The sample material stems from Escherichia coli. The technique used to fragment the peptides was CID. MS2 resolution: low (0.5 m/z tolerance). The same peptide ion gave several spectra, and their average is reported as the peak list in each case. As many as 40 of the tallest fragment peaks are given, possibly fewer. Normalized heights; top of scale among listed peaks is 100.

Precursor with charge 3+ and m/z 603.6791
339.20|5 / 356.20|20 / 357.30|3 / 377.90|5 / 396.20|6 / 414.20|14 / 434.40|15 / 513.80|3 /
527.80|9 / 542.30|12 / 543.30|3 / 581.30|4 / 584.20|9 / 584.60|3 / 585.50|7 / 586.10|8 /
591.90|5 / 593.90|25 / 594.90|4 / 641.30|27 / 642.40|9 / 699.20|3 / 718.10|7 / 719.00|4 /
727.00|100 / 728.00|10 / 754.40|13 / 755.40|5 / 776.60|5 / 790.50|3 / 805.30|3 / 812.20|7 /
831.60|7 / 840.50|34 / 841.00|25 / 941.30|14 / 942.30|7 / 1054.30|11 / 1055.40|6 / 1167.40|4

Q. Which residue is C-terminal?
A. Residue: arginine (R).

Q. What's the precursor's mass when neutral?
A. Mass (neutral) 1808.015 Da, computed as (m/z − 1.00728) × 3.

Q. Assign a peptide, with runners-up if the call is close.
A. {"QLNKLTENIILEPAGR": 0.99}

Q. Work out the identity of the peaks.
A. 727.00 y13^2, 840.50 y15^2, 641.30 b11^2, 356.20 b3, 414.20 b7^2, 941.30 b8, 754.40 b13^2, 1054.30 b9, 584.20 b10^2, 527.80 b9^2, 942.30 b8 iso1, 1055.40 b9 iso1, 339.20 b3-NH3, 1167.40 b10, 357.30 b3 iso1

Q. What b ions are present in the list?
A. b3, b7, b8, b9, b10, b11 and b13.

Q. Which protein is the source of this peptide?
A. Mannose-1-phosphate guanylyltransferase (manC, P24174), residues 74 to 89.

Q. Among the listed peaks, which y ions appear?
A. y13 and y15.

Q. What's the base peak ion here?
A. The peak at m/z 727.00 comes from y13^2, that is, the last 13 residues (KLTENIILEPAGR), charge 2+.